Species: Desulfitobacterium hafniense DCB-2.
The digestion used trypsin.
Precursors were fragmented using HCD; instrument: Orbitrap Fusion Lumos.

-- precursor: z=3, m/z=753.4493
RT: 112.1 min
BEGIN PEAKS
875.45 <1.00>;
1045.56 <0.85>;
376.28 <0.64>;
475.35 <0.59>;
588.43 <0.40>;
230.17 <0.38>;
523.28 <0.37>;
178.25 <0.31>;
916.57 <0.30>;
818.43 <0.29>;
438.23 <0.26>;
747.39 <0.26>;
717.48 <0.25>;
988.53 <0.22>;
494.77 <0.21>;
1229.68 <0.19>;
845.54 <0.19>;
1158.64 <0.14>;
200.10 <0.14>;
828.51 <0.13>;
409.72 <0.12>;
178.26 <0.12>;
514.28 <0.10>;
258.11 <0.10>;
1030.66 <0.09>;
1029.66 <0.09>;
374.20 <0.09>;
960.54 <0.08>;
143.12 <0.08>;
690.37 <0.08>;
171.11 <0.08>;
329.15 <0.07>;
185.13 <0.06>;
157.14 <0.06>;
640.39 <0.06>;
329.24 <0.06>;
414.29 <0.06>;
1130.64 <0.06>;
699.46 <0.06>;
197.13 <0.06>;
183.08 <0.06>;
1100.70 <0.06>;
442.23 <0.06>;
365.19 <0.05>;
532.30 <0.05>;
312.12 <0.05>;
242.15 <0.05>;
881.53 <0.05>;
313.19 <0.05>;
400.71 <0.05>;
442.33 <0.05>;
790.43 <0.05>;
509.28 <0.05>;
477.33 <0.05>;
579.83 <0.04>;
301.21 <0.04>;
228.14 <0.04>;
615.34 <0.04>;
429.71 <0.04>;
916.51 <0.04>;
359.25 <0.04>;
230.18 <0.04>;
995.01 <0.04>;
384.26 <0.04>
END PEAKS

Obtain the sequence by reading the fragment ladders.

Charge 3+ and m/z 753.4493 put the neutral mass of the precursor at 2257.326 Da.

y-ion ladder, read starting at the C-terminus, from H2O plus a proton (19.018):
y1 376.28: +357.26 = K(+229.16)
y2 475.35: +99.07 = V
y3 588.43: +113.08 = L/I
y4 717.48: +129.05 = E
y5 845.54: +128.06 = Q
y6 916.57: +71.03 = A
y7 1029.66: +113.09 = L/I
y8 1100.70: +71.04 = A
Interval from the last y ion to the full peptide (MH+): 1157.63 = residues left unassigned

b series, reading in from the N-terminus, initial value a proton (1.007):
b ion 532.30: +531.29 = residues left unassigned
b ion 690.37: +158.07 = possibly A + S, or G + T (order not shown)
b ion 747.39: +57.02 = G
b ion 818.43: +71.04 = A
b ion 875.45: +57.02 = G
b ion 988.53: +113.08 = L/I
b ion 1045.56: +57.03 = G
b ion 1158.64: +113.08 = L/I
b ion 1229.68: +71.04 = A

Reading, N- to C-terminus: <gap 531.29><gap 158.07>GAGLGLALAQELVK(tmt) (unresolved stretches are given as masses). L stands for leucine or isoleucine, which have the same mass.

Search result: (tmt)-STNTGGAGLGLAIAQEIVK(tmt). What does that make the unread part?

531.29: (tmt)-STN, 531.286 by calculation
158.07: TG, 158.069 by calculation
Whole peptide: calculated 2257.305 Da, measured 2257.326.

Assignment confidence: very strong, 99%
Matched peaks: internal GL-CO = 143.12; internal LA-CO = 157.14; internal GL = 171.11; internal LA = 185.13; internal AQ = 200.10; internal GLG = 228.14; cleaved tag = 230.17; internal AGL = 242.15; internal QE = 258.11; internal IAQ = 313.19; internal AQE = 329.15; y1-NH3 = 359.25; y1 = 376.28; internal IAQE = 442.23; y2 = 475.35; b3 = 532.30; y3 = 588.43; b5 = 690.37; y4-H2O = 699.46; y4 = 717.48; b6 = 747.39; a7 = 790.43; b7 = 818.43; y5-NH3 = 828.51; y5 = 845.54; b8 = 875.45; y6 = 916.57; a9 = 960.54; b9 = 988.53; y7 = 1029.66; y7 M+1 = 1030.66; b10 = 1045.56; y8 = 1100.70; a11 = 1130.64; b11 = 1158.64; b12 = 1229.68